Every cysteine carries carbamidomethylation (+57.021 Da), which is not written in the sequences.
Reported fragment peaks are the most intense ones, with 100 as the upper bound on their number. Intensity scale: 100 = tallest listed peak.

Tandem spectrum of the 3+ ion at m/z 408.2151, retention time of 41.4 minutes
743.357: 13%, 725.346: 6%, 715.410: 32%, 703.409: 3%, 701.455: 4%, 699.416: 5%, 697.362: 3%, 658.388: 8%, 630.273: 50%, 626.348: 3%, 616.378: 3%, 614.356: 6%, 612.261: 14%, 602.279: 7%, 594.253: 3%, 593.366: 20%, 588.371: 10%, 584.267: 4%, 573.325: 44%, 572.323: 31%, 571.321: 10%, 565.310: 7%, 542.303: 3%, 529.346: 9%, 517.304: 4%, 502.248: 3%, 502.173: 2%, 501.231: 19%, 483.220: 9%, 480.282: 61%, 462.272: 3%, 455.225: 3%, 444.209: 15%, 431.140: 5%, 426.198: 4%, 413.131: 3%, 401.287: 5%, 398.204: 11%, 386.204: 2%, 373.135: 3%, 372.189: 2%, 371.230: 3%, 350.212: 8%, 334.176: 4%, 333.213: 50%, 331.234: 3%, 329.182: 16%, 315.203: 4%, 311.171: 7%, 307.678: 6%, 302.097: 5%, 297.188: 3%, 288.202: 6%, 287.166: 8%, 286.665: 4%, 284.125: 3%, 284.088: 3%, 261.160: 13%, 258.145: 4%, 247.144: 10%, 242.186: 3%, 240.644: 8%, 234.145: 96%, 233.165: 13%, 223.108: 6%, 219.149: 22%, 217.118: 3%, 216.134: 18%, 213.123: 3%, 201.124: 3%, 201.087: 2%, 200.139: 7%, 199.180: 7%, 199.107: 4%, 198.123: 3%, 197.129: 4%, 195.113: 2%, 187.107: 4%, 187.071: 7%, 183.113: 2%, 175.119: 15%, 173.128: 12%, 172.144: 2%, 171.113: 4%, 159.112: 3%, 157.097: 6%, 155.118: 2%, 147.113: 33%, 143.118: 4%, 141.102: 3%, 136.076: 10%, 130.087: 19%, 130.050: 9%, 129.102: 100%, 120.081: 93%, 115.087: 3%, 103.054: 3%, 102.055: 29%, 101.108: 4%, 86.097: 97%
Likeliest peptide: KAEDGELFVSK
Confidence: high
Modifications: none | Intensity explained: 71% | Bond coverage: 9 of 10 | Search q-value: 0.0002 | Taxon: Segatella baroniae | Order not shown by the fragments: K1-A2
Identified fragments: y1 (147.113), y2 (234.145), y3 (333.213), y4 (480.282), y4++ (240.644), y5 (593.366), y5++ (297.188), b2 (200.139), b3 (329.182), b4 (444.209), b5 (501.231), b6 (630.273), b7 (743.357), y1-H2O (129.102), y1-NH3 (130.087), y2-H2O (216.134), y2-NH3 (217.118), y3-H2O (315.203), y4-H2O (462.272), b2-NH3 (183.113), b3-H2O (311.171), b4-H2O (426.198), b5-H2O (483.220), b6-H2O (612.261), b7-H2O (725.346), a1 (101.108), a2 (172.144), a6 (602.279), internal-VS-CO (159.112), internal-GE (187.071), internal-VS (187.107), internal-AE (201.087), internal-FV-CO (219.149), internal-LF-CO (233.165), internal-FV (247.144), internal-LF (261.160), internal-EDG-H2O (284.088), internal-EDG (302.097), internal-FVS (334.176), internal-AEDG (373.135), internal-EDGE (431.140), imm L/I (86.097), imm E (102.055), imm F (120.081)

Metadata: Biological source: Segatella baroniae B14. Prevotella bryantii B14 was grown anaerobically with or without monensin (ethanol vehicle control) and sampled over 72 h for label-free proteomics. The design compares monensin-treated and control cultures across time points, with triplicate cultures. Sample conditions: strain: B14; material: cells; medium: M2-B. Enzyme: trypsin. Instrument: Q Exactive HF, HCD.